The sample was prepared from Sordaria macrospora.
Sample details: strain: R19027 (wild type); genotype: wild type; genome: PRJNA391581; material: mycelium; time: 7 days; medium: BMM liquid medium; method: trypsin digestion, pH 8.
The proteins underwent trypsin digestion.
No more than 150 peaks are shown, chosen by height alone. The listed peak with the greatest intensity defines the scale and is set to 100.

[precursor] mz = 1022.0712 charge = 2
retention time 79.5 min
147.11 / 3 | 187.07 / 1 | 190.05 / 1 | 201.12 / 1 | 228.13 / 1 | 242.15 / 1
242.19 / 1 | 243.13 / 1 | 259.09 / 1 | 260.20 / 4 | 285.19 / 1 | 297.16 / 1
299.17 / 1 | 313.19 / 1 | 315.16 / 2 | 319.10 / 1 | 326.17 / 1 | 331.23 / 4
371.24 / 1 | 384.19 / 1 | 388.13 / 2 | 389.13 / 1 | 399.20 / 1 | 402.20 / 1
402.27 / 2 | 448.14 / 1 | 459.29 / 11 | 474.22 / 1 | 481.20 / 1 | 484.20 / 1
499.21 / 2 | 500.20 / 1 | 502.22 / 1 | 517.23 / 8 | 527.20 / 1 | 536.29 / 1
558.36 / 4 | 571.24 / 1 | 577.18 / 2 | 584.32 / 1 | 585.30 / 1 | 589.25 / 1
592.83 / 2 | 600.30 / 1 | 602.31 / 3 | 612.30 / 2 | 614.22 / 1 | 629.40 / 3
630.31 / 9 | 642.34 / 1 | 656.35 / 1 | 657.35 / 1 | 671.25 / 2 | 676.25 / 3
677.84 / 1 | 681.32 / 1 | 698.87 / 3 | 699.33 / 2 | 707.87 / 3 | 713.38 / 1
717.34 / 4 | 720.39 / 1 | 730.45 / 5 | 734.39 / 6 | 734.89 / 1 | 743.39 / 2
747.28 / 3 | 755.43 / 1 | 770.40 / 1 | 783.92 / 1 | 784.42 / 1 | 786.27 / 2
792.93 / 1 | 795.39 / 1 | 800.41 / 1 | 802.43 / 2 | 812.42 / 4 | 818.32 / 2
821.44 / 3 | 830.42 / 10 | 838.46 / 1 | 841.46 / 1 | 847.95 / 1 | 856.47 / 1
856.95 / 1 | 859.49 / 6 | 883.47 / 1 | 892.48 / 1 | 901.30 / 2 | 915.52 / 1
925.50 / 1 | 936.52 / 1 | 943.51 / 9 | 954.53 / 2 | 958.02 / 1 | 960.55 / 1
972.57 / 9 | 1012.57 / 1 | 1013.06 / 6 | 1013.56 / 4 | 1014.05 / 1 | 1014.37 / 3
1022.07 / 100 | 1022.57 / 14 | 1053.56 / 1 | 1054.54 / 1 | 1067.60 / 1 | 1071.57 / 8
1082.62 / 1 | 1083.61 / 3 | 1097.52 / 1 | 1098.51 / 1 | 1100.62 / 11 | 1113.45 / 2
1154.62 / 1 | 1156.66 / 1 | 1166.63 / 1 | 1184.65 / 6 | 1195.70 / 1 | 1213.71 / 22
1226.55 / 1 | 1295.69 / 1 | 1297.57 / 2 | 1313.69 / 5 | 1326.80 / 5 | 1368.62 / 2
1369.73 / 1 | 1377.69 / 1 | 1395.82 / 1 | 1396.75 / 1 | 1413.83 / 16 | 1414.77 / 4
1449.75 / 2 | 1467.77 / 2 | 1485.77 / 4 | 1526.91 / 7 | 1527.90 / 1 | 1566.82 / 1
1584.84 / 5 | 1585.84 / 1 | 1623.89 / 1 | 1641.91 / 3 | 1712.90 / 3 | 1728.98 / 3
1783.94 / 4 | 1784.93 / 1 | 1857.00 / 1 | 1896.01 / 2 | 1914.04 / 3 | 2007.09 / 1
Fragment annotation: no assignments
Peptide matches: unidentified